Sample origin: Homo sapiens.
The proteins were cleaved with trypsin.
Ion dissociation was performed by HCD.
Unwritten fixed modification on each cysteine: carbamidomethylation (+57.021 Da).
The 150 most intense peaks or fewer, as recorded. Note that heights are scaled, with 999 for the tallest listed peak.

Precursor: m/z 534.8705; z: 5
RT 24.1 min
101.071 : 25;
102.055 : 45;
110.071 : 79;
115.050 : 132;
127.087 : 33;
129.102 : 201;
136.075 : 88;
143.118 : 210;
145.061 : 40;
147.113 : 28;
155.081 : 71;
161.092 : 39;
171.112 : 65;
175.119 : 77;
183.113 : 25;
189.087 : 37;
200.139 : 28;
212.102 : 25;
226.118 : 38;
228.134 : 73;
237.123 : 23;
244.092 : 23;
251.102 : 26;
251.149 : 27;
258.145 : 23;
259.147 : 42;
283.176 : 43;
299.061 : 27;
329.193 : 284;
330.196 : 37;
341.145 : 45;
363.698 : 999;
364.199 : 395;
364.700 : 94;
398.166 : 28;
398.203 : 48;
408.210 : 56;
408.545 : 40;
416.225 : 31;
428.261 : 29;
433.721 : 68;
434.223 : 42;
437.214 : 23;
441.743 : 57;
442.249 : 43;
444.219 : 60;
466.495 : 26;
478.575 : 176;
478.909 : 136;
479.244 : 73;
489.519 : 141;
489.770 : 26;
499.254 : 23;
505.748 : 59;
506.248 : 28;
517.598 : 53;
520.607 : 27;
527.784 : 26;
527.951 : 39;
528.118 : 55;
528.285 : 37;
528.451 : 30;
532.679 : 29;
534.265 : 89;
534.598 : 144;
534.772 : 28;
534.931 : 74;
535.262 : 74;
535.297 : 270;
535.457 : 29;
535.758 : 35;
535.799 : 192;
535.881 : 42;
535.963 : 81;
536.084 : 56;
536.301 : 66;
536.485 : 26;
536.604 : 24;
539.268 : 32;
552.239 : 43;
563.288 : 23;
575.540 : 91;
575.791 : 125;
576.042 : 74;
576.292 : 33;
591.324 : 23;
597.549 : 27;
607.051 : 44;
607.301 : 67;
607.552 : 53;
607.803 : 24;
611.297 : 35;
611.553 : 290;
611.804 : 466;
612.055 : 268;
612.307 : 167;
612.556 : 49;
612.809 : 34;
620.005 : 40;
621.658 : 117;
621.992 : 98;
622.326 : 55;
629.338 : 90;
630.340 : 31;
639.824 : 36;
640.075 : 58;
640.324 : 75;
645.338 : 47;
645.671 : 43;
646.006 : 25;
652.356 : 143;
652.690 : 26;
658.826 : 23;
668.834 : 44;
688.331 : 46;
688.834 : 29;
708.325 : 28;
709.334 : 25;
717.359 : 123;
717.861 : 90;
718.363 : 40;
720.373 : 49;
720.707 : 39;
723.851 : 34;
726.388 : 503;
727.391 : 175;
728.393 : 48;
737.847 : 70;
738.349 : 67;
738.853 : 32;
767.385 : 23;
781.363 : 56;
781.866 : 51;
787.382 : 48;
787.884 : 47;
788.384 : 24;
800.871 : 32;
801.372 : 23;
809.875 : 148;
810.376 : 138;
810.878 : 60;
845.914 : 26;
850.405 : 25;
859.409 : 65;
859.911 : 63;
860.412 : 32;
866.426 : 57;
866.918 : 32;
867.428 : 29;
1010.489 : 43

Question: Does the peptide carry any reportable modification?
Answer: Modifications to report: none.

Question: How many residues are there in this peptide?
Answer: 30 residues in total.

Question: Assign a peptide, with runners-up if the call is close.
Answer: {"GGLGSPGPKGDKGEPGGPGADGVPGKDGPR": "very strong, 99%"}

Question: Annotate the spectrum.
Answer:
| m/z | ion |
|---|---|
| 175.119 | y1 |
| 329.193 | y3 |
| 444.219 | y4 |
| 629.338 | y6 |
| 726.388 | y7 |
| 363.698 | y7 2+ |
| 441.743 | y9 2+ |
| 499.254 | y10 2+ |
| 563.288 | y12 2+ |
| 408.210 | y13 3+ |
| 640.324 | y14 2+ |
| 668.834 | y15 2+ |
| 717.359 | y16 2+ |
| 478.575 | y16 3+ |
| 115.050 | b2 |
| 228.134 | b3 |
| 658.826 | b15-H2O 2+ |
| 200.139 | a3 |
| 127.087 | internal-PG-CO |
| 143.118 | internal-GL-CO |
| 145.061 | internal-GS |
| 155.081 | internal-PG |
| 171.112 | internal-GL |
| 212.102 | internal-PGG |
| 226.118 | internal-PGA |
| 244.092 | internal-GAD |
| 258.145 | internal-LGS |
| 283.176 | internal-GPK |
| 341.145 | internal-GEPG |
| 398.166 | internal-PGADG |
| 398.203 | internal-PKGD |
| 437.214 | internal-PGGPGA |
| 102.055 | immonium E |
| 330.196 | y3 isotope |
| 364.199 | y7 2+ isotope |
| 364.700 | y7 2+ 2nd isotope |
| 408.545 | y13 3+ isotope |
| 442.249 | y9 2+ isotope |
| 478.909 | y16 3+ isotope |
| 479.244 | y16 3+ 2nd isotope |
| 630.340 | y6 isotope |
| 717.861 | y16 2+ isotope |
| 718.363 | y16 2+ 2nd isotope |
| 727.391 | y7 isotope |
| 728.393 | y7 2nd isotope |

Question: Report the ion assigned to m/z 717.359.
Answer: That's y16 2+ at m/z 717.359, in other words the last 16 residues (PGGPGADGVPGKDGPR), charge 2+.